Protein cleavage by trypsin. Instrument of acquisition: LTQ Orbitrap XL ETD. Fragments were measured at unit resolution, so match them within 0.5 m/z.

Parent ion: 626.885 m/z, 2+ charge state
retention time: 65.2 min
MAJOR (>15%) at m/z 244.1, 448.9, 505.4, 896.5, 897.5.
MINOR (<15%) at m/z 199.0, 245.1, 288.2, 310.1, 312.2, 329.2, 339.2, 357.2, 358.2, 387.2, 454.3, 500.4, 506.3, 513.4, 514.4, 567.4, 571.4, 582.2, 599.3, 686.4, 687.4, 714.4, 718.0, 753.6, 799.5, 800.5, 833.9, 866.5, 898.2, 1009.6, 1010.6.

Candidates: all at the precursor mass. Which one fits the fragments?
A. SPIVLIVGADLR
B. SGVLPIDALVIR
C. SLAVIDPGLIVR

It is B, SGVLPIDALVIR.

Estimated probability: 99%
Explained peaks: 288.2 y2 | 387.2 y3 | 500.4 y4 | 571.4 y5 | 686.4 y6 | 799.5 y7 | 896.5 y8 | 448.9 y8++ | 1009.6 y9 | 505.4 y9++ | 244.1 b3 | 357.2 b4 | 567.4 b6 | 866.5 b9 | 329.2 a4 | 358.2 b4 isotope | 687.4 y6 isotope | 800.5 y7 isotope | 897.5 y8 isotope | 1010.6 y9 isotope